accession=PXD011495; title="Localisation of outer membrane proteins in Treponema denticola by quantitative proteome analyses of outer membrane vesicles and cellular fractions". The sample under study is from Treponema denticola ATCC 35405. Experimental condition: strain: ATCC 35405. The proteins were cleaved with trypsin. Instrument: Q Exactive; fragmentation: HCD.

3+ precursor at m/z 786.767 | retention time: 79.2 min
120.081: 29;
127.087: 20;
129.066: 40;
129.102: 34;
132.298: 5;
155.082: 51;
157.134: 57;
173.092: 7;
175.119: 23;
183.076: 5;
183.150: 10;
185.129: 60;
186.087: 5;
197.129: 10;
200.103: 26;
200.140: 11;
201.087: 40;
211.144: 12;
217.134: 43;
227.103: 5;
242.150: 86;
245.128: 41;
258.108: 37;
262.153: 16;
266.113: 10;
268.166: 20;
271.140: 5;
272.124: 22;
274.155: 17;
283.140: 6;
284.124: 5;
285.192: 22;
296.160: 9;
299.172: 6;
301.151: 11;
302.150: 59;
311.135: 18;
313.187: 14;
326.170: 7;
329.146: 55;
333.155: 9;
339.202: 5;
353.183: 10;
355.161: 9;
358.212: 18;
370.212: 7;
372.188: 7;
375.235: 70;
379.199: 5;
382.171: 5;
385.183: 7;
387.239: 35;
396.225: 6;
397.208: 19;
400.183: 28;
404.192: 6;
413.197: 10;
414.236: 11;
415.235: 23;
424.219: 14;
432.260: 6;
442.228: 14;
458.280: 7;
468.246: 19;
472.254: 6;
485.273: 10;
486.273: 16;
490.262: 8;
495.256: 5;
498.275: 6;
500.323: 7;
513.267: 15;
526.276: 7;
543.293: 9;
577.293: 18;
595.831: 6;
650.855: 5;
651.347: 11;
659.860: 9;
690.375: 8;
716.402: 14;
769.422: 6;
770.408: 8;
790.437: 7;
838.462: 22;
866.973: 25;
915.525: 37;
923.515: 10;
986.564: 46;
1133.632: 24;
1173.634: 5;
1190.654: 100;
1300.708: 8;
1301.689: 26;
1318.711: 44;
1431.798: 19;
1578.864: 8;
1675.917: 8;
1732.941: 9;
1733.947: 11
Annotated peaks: 175.119 (y1) | 262.153 (y2) | 375.235 (y3) | 490.262 (y4) | 577.293 (y5) | 690.375 (y6) | 915.525 (y8) | 986.564 (y9) | 1133.632 (y10) | 1190.654 (y11) | 595.831 (y11++) | 1318.711 (y12) | 659.860 (y12++) | 1431.798 (y13) | 716.402 (y13++) | 1578.864 (y14) | 1675.917 (y15) | 838.462 (y15++) | 1732.941 (y16) | 866.973 (y16++) | 923.515 (y17++) | 185.129 (b2) | 242.150 (b3) | 313.187 (b4) | 442.228 (b5) | 513.267 (b6) | 358.212 (y3-NH3) | 472.254 (y4-H2O) | 769.422 (y7-H2O) | 770.408 (y7-NH3) | 485.273 (y9-NH3++) | 1173.634 (y11-NH3) | 1300.708 (y12-H2O) | 1301.689 (y12-NH3) | 650.855 (y12-H2O++) | 651.347 (y12-NH3++) | 424.219 (b5-H2O) | 495.256 (b6-H2O) | 157.134 (a2) | 285.192 (a4) | 414.236 (a5) | 127.087 (internal GP-CO) | 129.066 (internal AG) | 155.082 (internal GP) | 173.092 (internal AE-CO) | 183.076 (internal AE-H2O) | 183.150 (internal PI-CO) | 186.087 (internal QG) | 200.103 (internal AGA) | 200.140 (internal AK) | 201.087 (internal AE) | 211.144 (internal PI) | 217.134 (internal PF-CO) | 245.128 (internal PF) | 258.108 (internal GAE) | 268.166 (internal LGP) | 272.124 (internal AEA) | 299.172 (internal LQG) | 302.150 (internal GPF) | 329.146 (internal AGAE) | 333.155 (internal QGF) | 339.202 (internal ALGP) | 404.192 (internal QGFA) | 415.235 (internal LGPF) | 486.273 (internal PFLQ) | 543.293 (internal PFLQG) | 120.081 (Imm-F) | 1733.947 (y16 isotope)
Call: IAGAEALGPFLQGFAKPISDLSR [secure, 99%]
Elemental formula: C108H172N28O31
Calculated mass: 2357.2743 Da
Explained intensity: 82%
Backbone bonds with an ion: 20 of 22
From protein: Phosphate acetyltransferase (pta, Q73RP3)
Location: 292-314
Protein's organism: Treponema denticola
Precursor neutral mass: 2357.279 Da
Stretches of unproven order: I1-A2, K16-P17